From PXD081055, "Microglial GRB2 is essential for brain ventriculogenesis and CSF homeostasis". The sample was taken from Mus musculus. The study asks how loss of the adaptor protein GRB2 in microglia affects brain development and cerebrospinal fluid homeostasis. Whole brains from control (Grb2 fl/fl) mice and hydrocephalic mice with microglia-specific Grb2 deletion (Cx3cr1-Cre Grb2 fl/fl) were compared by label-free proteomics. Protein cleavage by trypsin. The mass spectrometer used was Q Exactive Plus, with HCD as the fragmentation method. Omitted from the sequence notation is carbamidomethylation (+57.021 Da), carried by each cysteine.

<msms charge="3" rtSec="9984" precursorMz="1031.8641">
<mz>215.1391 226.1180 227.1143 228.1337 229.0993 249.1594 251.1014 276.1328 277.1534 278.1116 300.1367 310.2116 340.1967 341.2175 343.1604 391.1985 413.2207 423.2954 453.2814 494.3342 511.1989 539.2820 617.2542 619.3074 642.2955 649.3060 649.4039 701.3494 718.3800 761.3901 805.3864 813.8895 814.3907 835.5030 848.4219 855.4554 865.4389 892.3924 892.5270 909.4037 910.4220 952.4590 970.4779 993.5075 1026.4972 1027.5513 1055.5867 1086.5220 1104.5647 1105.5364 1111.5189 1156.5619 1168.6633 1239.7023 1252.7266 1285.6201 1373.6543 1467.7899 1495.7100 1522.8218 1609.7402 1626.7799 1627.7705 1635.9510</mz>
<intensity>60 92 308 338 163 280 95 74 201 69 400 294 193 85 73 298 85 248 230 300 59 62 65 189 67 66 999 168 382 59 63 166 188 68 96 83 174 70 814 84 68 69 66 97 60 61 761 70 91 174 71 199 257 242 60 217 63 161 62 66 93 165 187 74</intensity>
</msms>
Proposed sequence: LYNLDVFQYELNNPMALYGSVPVLLAH
Confidence in the match: 0.99
PTMs: none
Calculated monoisotopic mass: 3092.5681 Da
Share of listed intensity explained: 79%
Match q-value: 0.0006
Source protein: Neutral alpha-glucosidase AB (Ganab, Q8BHN3)
Location: 279-305
Peptide ends: one end was not made by the enzyme
Fragment assignments: 227.1143: y2, 228.1337: internal NL, 229.0993: internal PM, 249.1594: a2, 276.1328: internal FQ, 277.1534: b2, 278.1116: internal YN, 300.1367: internal PMA, 310.2116: internal PVL, 340.1967: y3, 343.1604: internal NLD, 391.1985: b3, 413.2207: internal PMAL, 423.2954: internal PVLL, 453.2814: y4, 494.3342: internal PVLLA, 619.3074: b5, 649.4039: y6, 701.3494: b6-17, 718.3800: b6, 835.5030: y8, 848.4219: b7-17, 865.4389: b7, 892.5270: y9, 993.5075: b8, 1055.5867: y10, 1156.5619: b9, 1168.6633: y11, 1239.7023: y12, 1285.6201: b10, 1467.7899: y14, 1495.7100: b12-17, 1609.7402: b13-17, 1626.7799: b13, 1627.7705: b13 13C